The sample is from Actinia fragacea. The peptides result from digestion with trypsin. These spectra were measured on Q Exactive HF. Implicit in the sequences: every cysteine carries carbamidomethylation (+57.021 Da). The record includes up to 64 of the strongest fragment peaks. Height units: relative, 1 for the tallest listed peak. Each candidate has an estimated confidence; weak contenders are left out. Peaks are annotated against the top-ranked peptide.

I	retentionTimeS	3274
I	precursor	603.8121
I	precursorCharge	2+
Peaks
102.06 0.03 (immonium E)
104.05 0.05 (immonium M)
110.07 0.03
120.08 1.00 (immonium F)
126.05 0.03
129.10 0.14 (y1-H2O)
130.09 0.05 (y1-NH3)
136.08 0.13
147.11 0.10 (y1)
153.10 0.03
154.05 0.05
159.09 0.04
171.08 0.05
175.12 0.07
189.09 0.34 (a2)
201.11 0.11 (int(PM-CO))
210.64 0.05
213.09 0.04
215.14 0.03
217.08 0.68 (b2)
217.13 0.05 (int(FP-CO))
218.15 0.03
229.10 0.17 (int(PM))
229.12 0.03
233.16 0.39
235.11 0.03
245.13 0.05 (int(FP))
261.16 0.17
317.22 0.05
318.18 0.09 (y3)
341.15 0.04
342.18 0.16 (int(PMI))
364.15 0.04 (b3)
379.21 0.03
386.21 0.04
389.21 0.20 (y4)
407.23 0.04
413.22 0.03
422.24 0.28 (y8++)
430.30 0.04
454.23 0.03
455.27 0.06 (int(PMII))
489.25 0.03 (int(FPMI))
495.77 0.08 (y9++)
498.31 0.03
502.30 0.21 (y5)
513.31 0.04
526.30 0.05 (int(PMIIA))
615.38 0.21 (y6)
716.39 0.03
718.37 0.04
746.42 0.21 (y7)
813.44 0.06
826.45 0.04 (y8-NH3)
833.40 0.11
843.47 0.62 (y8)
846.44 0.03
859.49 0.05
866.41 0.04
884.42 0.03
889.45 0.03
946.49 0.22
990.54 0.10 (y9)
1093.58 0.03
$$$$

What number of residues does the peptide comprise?
The peptide has 11 residues.

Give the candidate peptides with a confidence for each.
  SEFPMIIAGNK, secure
Looks chimeric with: LAGHVGFDSLPDQLVNK, 3+, precursor 603.99. Ions: b4 379.21, y6 716.39, y7 813.44, b9 884.42